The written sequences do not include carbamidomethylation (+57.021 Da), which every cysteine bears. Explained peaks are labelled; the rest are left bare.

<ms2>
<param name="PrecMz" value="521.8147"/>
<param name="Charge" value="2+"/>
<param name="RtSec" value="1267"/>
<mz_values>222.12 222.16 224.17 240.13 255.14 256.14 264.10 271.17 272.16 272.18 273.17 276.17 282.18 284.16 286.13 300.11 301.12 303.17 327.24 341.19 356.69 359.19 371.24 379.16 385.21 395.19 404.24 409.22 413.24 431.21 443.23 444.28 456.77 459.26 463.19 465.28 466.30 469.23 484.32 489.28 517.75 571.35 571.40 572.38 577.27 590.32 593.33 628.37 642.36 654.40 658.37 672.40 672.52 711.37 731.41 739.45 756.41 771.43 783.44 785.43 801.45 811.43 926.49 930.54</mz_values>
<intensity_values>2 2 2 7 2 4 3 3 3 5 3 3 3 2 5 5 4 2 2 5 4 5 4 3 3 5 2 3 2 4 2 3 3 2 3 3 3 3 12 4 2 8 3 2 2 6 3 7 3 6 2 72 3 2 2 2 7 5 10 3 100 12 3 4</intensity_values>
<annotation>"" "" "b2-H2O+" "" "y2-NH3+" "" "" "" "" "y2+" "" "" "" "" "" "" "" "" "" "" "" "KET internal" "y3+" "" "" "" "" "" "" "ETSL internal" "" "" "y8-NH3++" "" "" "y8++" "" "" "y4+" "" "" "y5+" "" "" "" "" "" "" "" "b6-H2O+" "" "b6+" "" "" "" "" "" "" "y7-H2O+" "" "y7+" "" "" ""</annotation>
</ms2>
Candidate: LKETSLVPR
Est. probability: 99%
Could also be: n/a
Modified residues: none; Elemental formula: C46H83N13O14; Calculated monoisotopic mass: 1041.6182 Da; Precursor error: -3.3 ppm; Intensity explained: 58%; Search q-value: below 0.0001; Observed mass: 1041.615 Da

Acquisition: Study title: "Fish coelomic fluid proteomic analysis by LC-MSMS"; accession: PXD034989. The digest was prepared with trypsin. Instrument used: timsTOF Pro.